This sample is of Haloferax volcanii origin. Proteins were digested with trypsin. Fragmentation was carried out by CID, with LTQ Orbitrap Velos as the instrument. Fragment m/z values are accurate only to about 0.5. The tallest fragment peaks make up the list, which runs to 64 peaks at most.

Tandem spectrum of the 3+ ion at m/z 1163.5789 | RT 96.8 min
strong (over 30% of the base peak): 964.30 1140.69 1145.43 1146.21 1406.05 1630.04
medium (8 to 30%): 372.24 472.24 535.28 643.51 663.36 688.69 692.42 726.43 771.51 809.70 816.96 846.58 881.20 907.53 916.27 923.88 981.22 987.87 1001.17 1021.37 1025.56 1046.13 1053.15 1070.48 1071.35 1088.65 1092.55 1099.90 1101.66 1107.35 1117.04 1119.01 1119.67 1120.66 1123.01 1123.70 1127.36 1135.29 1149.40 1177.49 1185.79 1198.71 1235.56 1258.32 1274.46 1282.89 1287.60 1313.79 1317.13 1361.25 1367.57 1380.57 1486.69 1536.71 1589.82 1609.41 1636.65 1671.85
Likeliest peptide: VGDTVSIEDGQLVQGTIDEDAVGAFGGEIVDALAK
Estimated confidence: 60%
Precursor neutral mass: 3487.715 Da
Peak identities: 1119.67 = y11 | 1088.65 = y22^2 | 1609.41 = y32^2 | 472.24 = b5 | 1313.79 = b13 | 1380.57 = b28^2 | 1486.69 = b30^2 | 1636.65 = b33^2 | 1671.85 = b34^2 | 1101.66 = b11 or y11-18 | 1185.79 = b24^2 or y24-18^2 | 1287.60 = b26^2 or y26^2 | 1120.66 = y11+i